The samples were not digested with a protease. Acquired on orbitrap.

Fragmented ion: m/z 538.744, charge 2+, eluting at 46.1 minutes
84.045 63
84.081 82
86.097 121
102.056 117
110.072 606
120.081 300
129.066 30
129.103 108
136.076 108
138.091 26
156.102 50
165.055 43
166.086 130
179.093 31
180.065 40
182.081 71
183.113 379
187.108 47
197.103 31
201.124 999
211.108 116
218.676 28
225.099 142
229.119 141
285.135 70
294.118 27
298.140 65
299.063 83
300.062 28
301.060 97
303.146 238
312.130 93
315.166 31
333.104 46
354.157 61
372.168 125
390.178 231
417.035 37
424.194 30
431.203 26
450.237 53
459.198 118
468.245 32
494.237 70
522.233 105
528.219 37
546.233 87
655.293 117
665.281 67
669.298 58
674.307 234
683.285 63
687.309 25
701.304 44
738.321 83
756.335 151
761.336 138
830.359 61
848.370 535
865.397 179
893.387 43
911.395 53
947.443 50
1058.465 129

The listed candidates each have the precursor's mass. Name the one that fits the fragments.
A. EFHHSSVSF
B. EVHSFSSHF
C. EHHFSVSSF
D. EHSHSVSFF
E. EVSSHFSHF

Final answer: E, EVSSHFSHF. The matched b and y ions number 3 for A, 8 for B, 3 for C, 3 for D and 10 for E.

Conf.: confident, 99%
Fragment annotation: [(84.045, "immonium E-H2O"), (102.056, "a1"), (110.072, "immonium H"), (120.081, "immonium F"), (166.086, "y1"), (187.108, "internal VS"), (197.103, "internal SH-CO"), (201.124, "a2"), (211.108, "b2-H2O"), (225.099, "internal SH"), (229.119, "b2"), (285.135, "y2-H2O"), (294.118, "internal SSH-H2O"), (298.140, "b3-H2O"), (303.146, "y2"), (312.130, "internal SSH"), (372.168, "y3-H2O"), (390.178, "y3"), (459.198, "internal SSHF"), (522.233, "b5-H2O"), (669.298, "b6-H2O"), (674.307, "y5"), (687.309, "b6"), (756.335, "b7-H2O"), (761.336, "y6"), (830.359, "y7-H2O"), (848.370, "y7"), (893.387, "b8-H2O"), (911.395, "b8"), (947.443, "y8")]